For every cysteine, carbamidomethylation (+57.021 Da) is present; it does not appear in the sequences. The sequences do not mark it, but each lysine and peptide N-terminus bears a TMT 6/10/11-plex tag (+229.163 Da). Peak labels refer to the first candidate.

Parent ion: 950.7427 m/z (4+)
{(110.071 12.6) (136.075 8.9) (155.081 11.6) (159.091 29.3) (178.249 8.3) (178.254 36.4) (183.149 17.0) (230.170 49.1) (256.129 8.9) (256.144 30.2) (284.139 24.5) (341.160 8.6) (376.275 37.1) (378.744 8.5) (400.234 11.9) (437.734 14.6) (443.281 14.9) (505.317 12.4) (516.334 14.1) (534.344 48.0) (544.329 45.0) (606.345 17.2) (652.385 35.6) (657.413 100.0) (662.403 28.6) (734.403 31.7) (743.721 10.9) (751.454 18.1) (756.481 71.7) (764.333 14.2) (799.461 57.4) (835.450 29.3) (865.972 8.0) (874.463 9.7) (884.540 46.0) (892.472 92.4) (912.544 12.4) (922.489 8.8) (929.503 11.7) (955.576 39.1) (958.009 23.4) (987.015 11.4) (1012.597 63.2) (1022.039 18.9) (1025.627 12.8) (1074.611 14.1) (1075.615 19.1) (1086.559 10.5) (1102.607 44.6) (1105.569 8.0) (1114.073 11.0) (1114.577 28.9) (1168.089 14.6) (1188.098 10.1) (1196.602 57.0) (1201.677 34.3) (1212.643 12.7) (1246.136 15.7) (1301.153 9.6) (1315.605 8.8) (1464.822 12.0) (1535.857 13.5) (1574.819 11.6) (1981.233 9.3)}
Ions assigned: [(376.275, "y1 +K"), (534.344, "y3 +GT"), (662.403, "y4 +Q"), (799.461, "y5 +H"), (400.234, "y5++"), (912.544, "y6 +I"), (1025.627, "y7 +L"), (1114.073, "y18++"), (443.281, "b2 +VN"), (606.345, "b3 +Y"), (734.403, "b4 +Q"), (835.450, "b5 +T"), (892.472, "b6 +G"), (1102.607, "b8 +PI"), (1201.677, "b9 +V"), (516.334, "y3-H2O"), (1105.569, "y18-NH3++"), (874.463, "b6-H2O"), (1074.611, "a8"), (256.129, "int. TGP"), (110.071, "imm H"), (136.075, "imm Y"), (159.091, "imm W"), (230.170, "cleaved tag"), (1114.577, "y18++ isotope")]
ID: VNYQTGPIVWGEPGTNGQHAFYQ[+0.9840]LIHQGTK
Posterior probability: 80%
Not ruled out: VNYQTGPIVWGEPGTN[+0.9840]GQHAFYQLIHQGTK (10%)
The fragments leave the site open.
Protein's organism: Bos taurus; Observed mass: 3798.942 Da

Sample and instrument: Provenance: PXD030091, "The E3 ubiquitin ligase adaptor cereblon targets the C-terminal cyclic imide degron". The study's record names Homo sapiens and Bos taurus. The study maps C-terminal cyclic imide post-translational modifications in proteins and tests whether the E3 ligase adaptor cereblon recognises them as degrons. Proteomes of tissues (red blood cells, bovine lens) and human cell lines were profiled by TMT-labelled quantitative proteomics to see how cereblon regulates these modifications globally. Experimental condition: material: eye lens; extract: tryptic peptides, high-pH reversed-phase fraction; fraction: 4. Cleavage enzyme: trypsin. Run on Orbitrap Fusion Lumos, fragmented with HCD.